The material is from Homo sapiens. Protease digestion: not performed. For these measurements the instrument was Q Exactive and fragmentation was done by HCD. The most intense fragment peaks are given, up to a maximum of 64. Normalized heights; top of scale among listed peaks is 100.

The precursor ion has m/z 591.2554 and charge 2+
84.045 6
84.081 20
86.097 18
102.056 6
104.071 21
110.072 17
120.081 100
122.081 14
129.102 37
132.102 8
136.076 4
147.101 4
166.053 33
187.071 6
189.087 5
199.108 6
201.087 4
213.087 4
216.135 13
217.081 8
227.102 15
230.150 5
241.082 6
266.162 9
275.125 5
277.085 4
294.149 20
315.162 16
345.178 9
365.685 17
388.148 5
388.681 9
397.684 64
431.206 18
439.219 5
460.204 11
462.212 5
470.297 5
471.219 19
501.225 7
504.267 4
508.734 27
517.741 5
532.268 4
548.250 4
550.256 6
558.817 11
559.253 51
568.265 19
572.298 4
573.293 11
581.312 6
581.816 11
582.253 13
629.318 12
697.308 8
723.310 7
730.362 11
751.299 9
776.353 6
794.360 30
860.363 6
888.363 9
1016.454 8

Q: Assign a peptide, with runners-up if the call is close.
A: [Gln->pyro-Glu]-QEFPEHHKM[Oxidation] - very strong, 99%

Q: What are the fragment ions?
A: 84.05 is a1+ | 84.08 is Imm-K-NH3 | 102.06 is Imm-E | 110.07 is Imm-H | 120.08 is Imm-F | 166.05 is y1+ | 199.11 is int. PE-CO | 213.09 is a2+ | 227.10 is int. PE | 230.15 is y2-CH4SO+ | 241.08 is b2+ | 266.16 is int. HK | 275.13 is int. HH | 294.15 is y2+ | 365.69 is y6-CH4SO++ | 388.15 is b3+ | 388.68 is y6-H2O++ | 397.68 is y6++ | 431.21 is y3+ | 439.22 is y7-CH4SO++ | 462.21 is y7-H2O++ | 471.22 is y7++ | 504.27 is y4-CH4SO+ | 508.73 is b8++ | 550.26 is y4-H2O+ | 559.25 is parent-CH4SO++ | 568.27 is y4+ | 582.25 is parent-H2O++ | 629.32 is int. PEHHK | 697.31 is y5+ | 723.31 is a6+ | 730.36 is y6-CH4SO+ | 751.30 is b6+ | 776.35 is y6-H2O+ | 794.36 is y6+ | 860.36 is a7+ | 888.36 is b7+ | 1016.45 is b8+

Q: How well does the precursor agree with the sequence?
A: Theory gives m/z 591.2558; the error is then -0.8 ppm.